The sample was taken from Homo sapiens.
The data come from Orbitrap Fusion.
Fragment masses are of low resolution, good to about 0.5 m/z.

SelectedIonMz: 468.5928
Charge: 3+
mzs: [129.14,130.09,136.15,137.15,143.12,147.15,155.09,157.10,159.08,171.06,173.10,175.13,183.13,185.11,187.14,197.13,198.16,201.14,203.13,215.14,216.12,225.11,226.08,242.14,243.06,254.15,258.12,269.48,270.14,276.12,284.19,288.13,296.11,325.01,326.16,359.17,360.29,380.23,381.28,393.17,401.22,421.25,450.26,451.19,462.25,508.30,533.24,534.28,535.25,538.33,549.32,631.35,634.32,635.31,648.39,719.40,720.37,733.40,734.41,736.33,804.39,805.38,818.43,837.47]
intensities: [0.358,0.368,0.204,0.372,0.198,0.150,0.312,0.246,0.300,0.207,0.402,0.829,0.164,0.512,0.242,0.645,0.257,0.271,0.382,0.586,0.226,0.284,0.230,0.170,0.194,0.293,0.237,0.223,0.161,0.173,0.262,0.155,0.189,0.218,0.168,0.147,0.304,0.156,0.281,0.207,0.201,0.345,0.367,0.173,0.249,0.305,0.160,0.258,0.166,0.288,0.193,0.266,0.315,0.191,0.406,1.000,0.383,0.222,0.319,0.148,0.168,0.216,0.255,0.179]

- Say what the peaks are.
  185.11 y1 +R[Label:13C(6)15N(4)]; 284.19 y2 +V; 421.25 y3 +H; 534.28 y4 +L; 648.39 y5 +N; 719.40 y6 +A; 360.29 y6++; 818.43 y7 +V; 243.06 b2 +EL; 631.35 y5-NH3; 225.11 b2-H2O; 215.14 a2; 720.37 y6 isotope

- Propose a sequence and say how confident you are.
  ELQNTVANLHVR[Label:13C(6)15N(4)] [0.99]

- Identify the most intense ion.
  The peak at m/z 719.40 is the ion y6, which here means the last 6 residues (ANLHVR), charge 1+.